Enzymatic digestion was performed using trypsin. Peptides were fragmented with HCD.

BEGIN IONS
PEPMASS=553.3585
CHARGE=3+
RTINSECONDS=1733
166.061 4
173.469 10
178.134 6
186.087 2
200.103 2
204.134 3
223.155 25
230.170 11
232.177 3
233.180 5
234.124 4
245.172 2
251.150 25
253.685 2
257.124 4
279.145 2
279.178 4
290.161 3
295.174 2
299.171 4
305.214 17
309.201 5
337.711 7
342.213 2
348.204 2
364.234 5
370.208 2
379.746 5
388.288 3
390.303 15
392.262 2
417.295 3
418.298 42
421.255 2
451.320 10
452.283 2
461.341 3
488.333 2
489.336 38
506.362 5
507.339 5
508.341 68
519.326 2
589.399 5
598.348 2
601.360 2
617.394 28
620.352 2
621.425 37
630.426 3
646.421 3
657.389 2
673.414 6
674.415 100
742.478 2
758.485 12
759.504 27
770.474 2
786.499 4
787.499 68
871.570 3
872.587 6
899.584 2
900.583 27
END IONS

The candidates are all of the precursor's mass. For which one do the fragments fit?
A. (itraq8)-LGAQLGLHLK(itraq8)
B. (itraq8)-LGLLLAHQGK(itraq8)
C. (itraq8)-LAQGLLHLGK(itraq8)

Pick C, (itraq8)-LAQGLLHLGK(itraq8).

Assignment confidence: 99%
Interpreted peaks:
186.087,internal QG
200.103,internal AQ
223.155,internal LH-28
251.150,internal LH
257.124,internal AQG
299.171,internal QGL
305.214,intact tag
364.234,internal LLH
370.208,internal AQGL
379.746,y(4)(2+)
390.303,a(1)
418.298,b(1)
421.255,internal GLLH
451.320,y(1)
461.341,a(2)
489.336,b(2)
508.341,y(2)
519.326,b(7)(2+)
589.399,a(3)
617.394,b(3)
621.425,y(3)
646.421,a(4)
657.389,b(4)-17
674.415,b(4)
758.485,y(4)
759.504,a(5)
770.474,b(5)-17
787.499,b(5)
871.570,y(5)
872.587,a(6)
900.583,b(6)